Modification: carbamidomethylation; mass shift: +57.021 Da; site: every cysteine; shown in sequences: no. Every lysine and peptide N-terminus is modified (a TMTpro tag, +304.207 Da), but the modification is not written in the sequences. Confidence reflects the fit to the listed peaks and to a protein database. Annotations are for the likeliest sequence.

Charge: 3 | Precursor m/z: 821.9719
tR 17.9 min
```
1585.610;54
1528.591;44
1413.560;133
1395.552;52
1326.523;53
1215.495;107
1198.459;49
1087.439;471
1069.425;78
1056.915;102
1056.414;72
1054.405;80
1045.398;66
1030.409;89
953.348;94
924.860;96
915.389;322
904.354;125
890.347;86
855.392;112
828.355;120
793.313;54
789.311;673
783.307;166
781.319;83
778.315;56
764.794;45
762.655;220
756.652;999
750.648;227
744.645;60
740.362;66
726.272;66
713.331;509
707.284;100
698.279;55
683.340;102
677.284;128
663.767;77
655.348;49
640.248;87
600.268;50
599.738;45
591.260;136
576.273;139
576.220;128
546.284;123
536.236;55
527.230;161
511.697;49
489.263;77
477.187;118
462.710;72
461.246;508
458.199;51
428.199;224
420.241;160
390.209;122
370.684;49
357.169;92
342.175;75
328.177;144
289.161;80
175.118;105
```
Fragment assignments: 175.118 y1 | 289.161 y2 | 342.175 b4-H3PO4(2+) | 357.169 y6(2+) | 370.684 b5-H3PO4(2+) | 390.209 y3 | 420.241 b1 | 428.199 b6-H3PO4(2+) | 458.199 y8(2+) | 461.246 y4 | 477.187 b6(2+) | 489.263 b2-H3PO4 | 511.697 b7-H3PO4(2+) | 546.284 b3-H3PO4 | 576.220 b8-H3PO4(2+) | 576.273 y5 | 599.738 y11-NH3(2+) | 640.248 b9-H3PO4(2+) | 663.767 y12-H2O(2+) | 683.340 b4-H3PO4 | 707.284 y13-H3PO4(2+) | 713.331 y6 | 726.272 b11-H3PO4(2+) | 740.362 b5-H3PO4 | 764.794 y14-H3PO4(2+) | 781.319 b4 | 789.311 precursor-H3PO4(3+) | 793.313 y15-H3PO4(2+) | 828.355 y7 | 855.392 b6-H3PO4 | 890.347 y17-H3PO4(2+) | 915.389 y8 | 953.348 b15-H3PO4(2+) | 1030.409 y9 | 1069.425 y10-H2O | 1087.439 y10 | 1198.459 y11-NH3 | 1215.495 y11 | 1326.523 y12-H2O | 1413.560 y13-H3PO4 | 1528.591 y14-H3PO4 | 1585.610 y15-H3PO4
Best hit: DS(ph)GHGDS(ph)EQGDSDHDATNR [near certain]
Modified residues: phosphorylation on S2 and phosphorylation on S7; Molecular formula: C82[13C]7H137N29[15N]2O47P2; Calculated monoisotopic mass: 2462.8934 Da; Source protein: Protocadherin-10 (PCDH10, Q9P2E7); Position in protein: 910-928; Organism: Homo sapiens; Neutral mass: 2462.894 Da; Residues the ladder does not order: S2-H4, G5-D6, S7-E8

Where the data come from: Source species: Homo sapiens. Recorded for this sample: run type: fraction series; extract: Fe-NTA phosphopeptide enrichment; fraction: 13. The enzyme used for digestion was trypsin. The mass spectrometer used was Orbitrap Ascend, with HCD as the fragmentation method.